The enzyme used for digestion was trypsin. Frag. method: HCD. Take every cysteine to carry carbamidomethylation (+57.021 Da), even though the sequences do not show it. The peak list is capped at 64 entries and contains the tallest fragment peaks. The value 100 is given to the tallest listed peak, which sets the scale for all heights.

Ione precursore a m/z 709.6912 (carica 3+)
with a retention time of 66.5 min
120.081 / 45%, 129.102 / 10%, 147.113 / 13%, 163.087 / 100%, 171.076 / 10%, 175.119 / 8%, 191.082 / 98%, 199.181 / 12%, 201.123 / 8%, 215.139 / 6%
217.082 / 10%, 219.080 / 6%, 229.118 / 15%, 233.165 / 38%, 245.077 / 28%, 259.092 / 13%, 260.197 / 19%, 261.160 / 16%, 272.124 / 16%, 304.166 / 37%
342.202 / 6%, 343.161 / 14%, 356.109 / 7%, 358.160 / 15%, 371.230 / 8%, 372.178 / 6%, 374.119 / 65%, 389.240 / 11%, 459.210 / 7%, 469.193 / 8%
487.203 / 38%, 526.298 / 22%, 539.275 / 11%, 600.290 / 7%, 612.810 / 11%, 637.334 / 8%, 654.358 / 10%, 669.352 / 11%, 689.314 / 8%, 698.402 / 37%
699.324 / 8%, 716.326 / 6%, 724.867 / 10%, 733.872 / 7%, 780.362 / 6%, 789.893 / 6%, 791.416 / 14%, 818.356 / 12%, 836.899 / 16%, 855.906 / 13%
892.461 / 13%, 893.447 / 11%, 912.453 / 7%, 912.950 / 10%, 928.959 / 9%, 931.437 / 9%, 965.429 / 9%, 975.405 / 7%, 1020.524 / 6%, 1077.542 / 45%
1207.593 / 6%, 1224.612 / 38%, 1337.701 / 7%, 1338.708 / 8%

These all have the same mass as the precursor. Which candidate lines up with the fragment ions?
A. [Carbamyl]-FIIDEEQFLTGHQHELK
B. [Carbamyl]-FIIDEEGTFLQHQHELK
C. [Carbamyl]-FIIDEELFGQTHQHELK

Answer: C

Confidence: 99%
Peak assignments:
mz,ion
147.11,y1+
260.20,y2+
389.24,y3+
526.30,y4+
654.36,y5+
791.42,y6+
892.46,y7+
1020.52,y8+
1077.54,y9+
539.28,y9++
1224.61,y10+
612.81,y10++
1337.70,y11+
669.35,y11++
733.87,y12++
855.91,y14++
912.45,y15++
191.08,b1+
304.17,b2+
129.10,y1-H2O+
371.23,y3-H2O+
637.33,y5-NH3+
1207.59,y10-NH3+
724.87,y12-H2O++
163.09,a1+
201.12,internal ID-CO
217.08,internal DE-CO
229.12,internal ID
233.17,internal LF-CO
245.08,internal DE
259.09,internal EE
261.16,internal LF
342.20,internal IID
356.11,internal DEE-H2O
358.16,internal IDE
372.18,internal EEL
374.12,internal DEE
487.20,internal IDEE
120.08,Imm-F
912.95,y15++ 13C
1338.71,y11+ 13C